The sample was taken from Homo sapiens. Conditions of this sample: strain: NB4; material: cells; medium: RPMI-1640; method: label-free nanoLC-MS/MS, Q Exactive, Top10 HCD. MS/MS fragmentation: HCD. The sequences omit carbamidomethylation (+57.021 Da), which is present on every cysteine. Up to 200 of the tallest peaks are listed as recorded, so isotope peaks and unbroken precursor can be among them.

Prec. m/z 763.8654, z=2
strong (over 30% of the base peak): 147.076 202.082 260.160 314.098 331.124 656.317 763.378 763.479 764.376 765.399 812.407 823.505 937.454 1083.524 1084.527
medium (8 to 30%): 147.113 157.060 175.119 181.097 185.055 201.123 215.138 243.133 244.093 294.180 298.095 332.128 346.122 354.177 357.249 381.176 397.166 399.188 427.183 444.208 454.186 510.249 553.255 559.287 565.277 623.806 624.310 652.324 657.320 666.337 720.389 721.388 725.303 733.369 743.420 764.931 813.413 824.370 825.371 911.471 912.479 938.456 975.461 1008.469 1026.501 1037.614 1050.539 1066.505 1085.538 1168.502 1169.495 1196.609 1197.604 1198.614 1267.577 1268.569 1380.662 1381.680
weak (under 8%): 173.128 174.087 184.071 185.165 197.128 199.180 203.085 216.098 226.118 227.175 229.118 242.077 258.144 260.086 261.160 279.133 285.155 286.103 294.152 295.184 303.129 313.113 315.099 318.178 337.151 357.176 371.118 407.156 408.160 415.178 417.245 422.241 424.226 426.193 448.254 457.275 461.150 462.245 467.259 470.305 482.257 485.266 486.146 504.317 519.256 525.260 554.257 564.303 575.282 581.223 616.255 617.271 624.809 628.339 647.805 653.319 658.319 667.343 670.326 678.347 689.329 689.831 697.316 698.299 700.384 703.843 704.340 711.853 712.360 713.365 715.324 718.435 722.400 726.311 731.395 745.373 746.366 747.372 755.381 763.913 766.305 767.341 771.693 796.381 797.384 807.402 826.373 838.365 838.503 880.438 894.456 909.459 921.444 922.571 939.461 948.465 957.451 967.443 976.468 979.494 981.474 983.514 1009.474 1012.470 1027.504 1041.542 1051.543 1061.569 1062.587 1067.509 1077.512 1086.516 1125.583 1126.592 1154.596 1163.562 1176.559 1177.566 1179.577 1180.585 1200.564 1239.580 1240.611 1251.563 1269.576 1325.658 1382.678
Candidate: SNELGDVGVHCVLQ
Estimated probability: 99%
Molecular formula: C63H103N19O23S; Theoretical neutral mass: 1525.7195 Da; Mass error: -2.1 ppm; Organism: Homo sapiens; Residues the ladder does not order: S1-N2
Identified fragments:
y1+ 147.08
a2+ 174.09
b2-H2O+ 184.07
b2-NH3+ 185.06
b2+ 202.08
b2+ iso1 203.09
int(NE-CO) 216.10
y2-NH3+ 243.13
int(NE) 244.09
y2+ 260.16
int(HC) 298.10
a3+ 303.13
b3-H2O+ 313.11
b3-NH3+ 314.10
b3-NH3+ iso1 315.10
b3+ 331.12
b3+ iso1 332.13
int(NEL) 357.18
int(VHC) 397.17
b4-H2O+ 426.19
b4-NH3+ 427.18
b4+ 444.21
int(GVHC) 454.19
int(HCVL) 510.25
y4+ 519.26
b6+ 616.26
y5+ 656.32
y5+ iso1 657.32
y5+ iso2 658.32
b7-H2O+ 697.32
b7-NH3+ 698.30
b7+ 715.32
y6+ 755.38
y7+ 812.41
y7+ iso1 813.41
y8-NH3+ 894.46
y8+ 911.47
y8+ iso1 912.48
b10+ 1008.47
b10+ iso1 1009.47
y9+ 1026.50
y9+ iso1 1027.50
y10-NH3+ 1066.51
y10-NH3+ iso1 1067.51
y10+ 1083.52
y10+ iso1 1084.53
y10+ iso2 1085.54
b11+ 1168.50
b11+ iso1 1169.50
y11-NH3+ 1179.58
y11-NH3+ iso1 1180.59
y11+ 1196.61
y11+ iso1 1197.60
y11+ iso2 1198.61
a12+ 1239.58
b12+ 1267.58
y12+ 1325.66
b13+ 1380.66